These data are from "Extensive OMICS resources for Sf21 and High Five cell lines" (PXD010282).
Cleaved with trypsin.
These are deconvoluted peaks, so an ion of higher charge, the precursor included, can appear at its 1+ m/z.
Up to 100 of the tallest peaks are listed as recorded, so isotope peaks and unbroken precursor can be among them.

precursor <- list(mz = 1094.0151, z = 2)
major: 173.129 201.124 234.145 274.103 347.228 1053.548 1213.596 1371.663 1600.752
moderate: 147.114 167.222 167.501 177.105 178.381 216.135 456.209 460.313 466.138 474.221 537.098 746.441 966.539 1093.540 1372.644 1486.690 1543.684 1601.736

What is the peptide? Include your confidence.
1. SLTGDLGGN[+0.9840]GTC[+57.0215]SGYTNAIISK (95%)

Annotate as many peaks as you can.
147.11: y1
173.13: a2
201.12: b2
216.14: y2-H2O
234.15: y2
274.10: internal-TGD
347.23: y3
456.21: b5-H2O
460.31: y4
474.22: b5
746.44: y7
966.54: y9
1053.55: y10
1213.60: y11
1371.66: y13
1486.69: y14
1543.68: y15
1600.75: y16

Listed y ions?
y1, y2, y3, y4, y7, y9, y10, y11, y13, y14, y15 and y16.

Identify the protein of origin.
Isocitrate dehydrogenase [NAD] subunit, mitochondrial (LOC113493780, A0A7E5VHB9, Trichoplusia ni), residues 366 to 387.

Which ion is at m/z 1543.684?
The signal at m/z 1543.684 corresponds to y15, namely the last 15 residues (GNGTCSGYTNAIISK), charge 1+.